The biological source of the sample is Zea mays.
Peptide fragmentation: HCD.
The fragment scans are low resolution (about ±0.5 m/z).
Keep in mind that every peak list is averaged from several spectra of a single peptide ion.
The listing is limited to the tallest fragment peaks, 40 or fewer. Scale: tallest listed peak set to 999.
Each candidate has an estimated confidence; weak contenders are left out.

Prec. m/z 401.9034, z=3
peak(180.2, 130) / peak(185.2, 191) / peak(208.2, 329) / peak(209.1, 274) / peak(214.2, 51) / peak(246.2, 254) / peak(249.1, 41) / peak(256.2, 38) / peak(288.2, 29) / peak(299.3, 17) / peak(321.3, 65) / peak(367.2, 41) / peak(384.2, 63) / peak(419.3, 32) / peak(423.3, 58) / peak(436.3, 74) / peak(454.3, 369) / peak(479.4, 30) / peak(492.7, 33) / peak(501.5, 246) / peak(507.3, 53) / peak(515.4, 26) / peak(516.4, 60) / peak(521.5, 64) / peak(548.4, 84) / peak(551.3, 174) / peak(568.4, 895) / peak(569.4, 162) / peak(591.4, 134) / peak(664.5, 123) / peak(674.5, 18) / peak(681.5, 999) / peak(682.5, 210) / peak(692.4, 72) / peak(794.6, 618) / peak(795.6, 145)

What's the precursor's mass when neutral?
In daltons, 1202.688, from (m/z − 1.00728) × 3.

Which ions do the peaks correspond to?
mz,ion
246.2,y2 +AR
454.3,y4 +AH
568.4,y5 +N
681.5,y6 +L
794.6,y7 +L
185.2,b2 +AL
515.4,b10 2+
436.3,y4-H2O
551.3,y5-NH3
664.5,y6-NH3
569.4,y5 iso1
682.5,y6 iso1
795.6,y7 iso1

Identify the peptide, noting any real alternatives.
ALQPLLNAHAR
Estimated confidence: very high, 99%
Other candidates: none

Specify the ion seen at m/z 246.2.
That's y2 at m/z 246.2, in other words the last 2 residues (AR), charge 1+.

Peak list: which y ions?
y2, y4, y5, y6 and y7.